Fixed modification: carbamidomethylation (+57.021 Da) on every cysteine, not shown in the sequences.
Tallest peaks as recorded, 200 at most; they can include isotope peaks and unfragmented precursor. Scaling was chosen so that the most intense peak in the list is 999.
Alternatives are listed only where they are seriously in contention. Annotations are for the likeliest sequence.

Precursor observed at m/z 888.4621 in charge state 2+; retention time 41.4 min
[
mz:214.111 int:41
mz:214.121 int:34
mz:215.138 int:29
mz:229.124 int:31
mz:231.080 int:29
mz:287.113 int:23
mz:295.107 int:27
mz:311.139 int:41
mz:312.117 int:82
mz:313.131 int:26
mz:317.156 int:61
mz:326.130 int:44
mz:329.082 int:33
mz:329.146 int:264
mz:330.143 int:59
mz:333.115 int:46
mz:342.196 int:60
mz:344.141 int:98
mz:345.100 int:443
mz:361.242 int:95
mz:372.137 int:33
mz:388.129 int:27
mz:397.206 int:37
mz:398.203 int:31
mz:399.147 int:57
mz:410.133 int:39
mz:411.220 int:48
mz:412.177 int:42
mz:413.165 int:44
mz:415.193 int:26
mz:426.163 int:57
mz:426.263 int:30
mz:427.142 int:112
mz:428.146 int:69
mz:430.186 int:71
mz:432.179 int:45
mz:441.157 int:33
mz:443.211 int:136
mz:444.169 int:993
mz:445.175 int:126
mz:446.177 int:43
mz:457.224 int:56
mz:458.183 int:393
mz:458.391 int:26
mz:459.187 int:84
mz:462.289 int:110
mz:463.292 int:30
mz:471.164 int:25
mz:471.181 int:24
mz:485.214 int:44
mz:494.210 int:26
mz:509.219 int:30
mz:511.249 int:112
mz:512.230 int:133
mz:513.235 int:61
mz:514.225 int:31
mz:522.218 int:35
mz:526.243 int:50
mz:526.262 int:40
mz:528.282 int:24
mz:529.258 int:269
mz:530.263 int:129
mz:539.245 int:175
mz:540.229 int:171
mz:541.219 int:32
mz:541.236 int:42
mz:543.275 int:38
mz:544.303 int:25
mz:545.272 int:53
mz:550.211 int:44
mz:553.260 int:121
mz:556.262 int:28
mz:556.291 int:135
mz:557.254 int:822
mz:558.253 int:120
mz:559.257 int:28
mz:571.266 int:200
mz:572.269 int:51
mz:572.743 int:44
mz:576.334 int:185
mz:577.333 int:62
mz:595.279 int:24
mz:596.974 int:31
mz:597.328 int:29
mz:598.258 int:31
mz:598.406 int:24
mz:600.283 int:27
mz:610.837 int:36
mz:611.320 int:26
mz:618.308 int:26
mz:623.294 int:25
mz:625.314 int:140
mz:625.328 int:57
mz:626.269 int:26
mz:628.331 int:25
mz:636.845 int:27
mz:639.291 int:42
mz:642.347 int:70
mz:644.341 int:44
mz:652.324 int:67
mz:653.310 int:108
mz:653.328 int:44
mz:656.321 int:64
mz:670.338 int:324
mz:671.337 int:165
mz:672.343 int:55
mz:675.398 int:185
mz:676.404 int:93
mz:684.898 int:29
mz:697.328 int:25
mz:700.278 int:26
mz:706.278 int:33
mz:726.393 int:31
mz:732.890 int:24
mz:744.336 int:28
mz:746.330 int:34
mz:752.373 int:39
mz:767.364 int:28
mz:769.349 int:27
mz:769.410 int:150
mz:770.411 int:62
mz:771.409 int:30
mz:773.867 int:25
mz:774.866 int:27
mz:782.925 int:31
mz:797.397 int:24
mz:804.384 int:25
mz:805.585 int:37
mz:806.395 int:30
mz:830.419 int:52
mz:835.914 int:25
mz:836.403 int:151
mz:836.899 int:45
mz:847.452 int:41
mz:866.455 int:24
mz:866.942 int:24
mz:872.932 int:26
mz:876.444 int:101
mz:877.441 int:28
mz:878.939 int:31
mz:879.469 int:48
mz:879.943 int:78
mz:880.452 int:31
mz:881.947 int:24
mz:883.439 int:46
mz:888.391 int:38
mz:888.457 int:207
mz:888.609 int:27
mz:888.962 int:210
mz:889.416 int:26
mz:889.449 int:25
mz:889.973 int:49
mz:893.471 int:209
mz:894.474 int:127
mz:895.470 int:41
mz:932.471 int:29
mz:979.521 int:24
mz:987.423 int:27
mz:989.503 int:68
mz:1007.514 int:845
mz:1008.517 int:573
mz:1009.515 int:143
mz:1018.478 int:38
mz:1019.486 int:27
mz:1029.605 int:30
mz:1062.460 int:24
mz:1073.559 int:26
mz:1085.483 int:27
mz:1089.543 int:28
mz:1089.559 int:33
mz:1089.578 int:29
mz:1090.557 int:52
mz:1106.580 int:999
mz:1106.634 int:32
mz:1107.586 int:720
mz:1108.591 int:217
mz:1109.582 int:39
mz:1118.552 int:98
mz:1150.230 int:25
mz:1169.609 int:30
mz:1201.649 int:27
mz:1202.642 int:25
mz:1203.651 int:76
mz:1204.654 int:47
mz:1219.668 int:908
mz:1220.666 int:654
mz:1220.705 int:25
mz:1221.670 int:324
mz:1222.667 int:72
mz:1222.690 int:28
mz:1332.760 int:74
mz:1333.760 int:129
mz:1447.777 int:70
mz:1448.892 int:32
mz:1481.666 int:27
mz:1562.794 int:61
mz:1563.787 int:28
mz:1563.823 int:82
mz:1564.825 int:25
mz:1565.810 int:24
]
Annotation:
y_3 361.242
y_4 462.289
y_5 576.334
y_6 675.398
y_7 893.471
y_8 1007.514
y_9 1106.580
y_10 1219.668
y_11 1332.760
y_12 1447.777
y_13 1562.794
b_2 214.121
b_3 329.146
b_4 444.169
b_5 557.254
b_6 670.338
b_7 769.410
b_8 883.439
y_7-NH3 876.444
y_8-H2O 989.503
y_9-NH3 1089.559
y_9-NH3++ 545.272
y_10-H2O 1201.649
y_14-NH3++ 830.419
b_3-H2O 311.139
b_3-NH3 312.117
b_4-H2O 426.163
b_4-NH3 427.142
b_5-H2O 539.245
b_5-NH3 540.229
b_6-H2O 652.324
b_6-NH3 653.310
b_7-NH3 752.373
a_5 529.258
a_6 642.347
p-H2O++ 879.469
p-NH3++ 879.943
p++ 888.457
int. TL 215.138
int. NDDI 458.183
b_4-NH3 iso1 428.146
b_4 iso1 445.175
b_4 iso2 446.177
int. NDDI iso1 459.187
y_4 iso1 463.292
a_5 iso1 530.263
b_5-NH3 iso1 541.236
b_5 iso1 558.253
b_5 iso2 559.257
y_5 iso1 577.333
b_6-H2O iso1 653.328
b_6 iso1 671.337
b_6 iso2 672.343
y_6 iso1 676.404
b_7 iso1 770.411
b_7 iso2 771.409
y_7-NH3 iso1 877.441
p-NH3++ iso1 880.452
p++ iso1 888.962
y_7 iso1 894.474
y_7 iso2 895.470
y_8 iso1 1008.517
y_8 iso2 1009.515
y_9 iso1 1107.586
y_9 iso2 1108.591
y_10-H2O iso1 1202.642
y_10 iso1 1220.666
y_10 iso2 1221.670
y_10 iso3 1222.667
y_13 iso1 1563.787
Candidate: VNDDIIVNW[+31.9898]VNTTLK (confidence 90%)
Mods: dioxidation on W9
Molecular formula: C78H126N20O27
Precursor mass error: -0.3 ppm
Explained intensity: 69%
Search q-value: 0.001
Protein match: Plastin-2 (Lcp1, Q61233)
Location: 516-530
Protein's organism: Mus musculus
Residues the ladder does not order: V1-N2, T13-K15

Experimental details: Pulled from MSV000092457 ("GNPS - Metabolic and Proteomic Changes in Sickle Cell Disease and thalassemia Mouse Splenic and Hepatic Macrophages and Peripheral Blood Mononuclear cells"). Sample: Mus musculus. Experimental condition: material: spleen macrophages; health: beta-thalassemia; genotype: Hbbth3/+ (heterozygous beta1/beta2 globin deletion). Cleaved with trypsin. These spectra were measured on timsTOF Pro 2.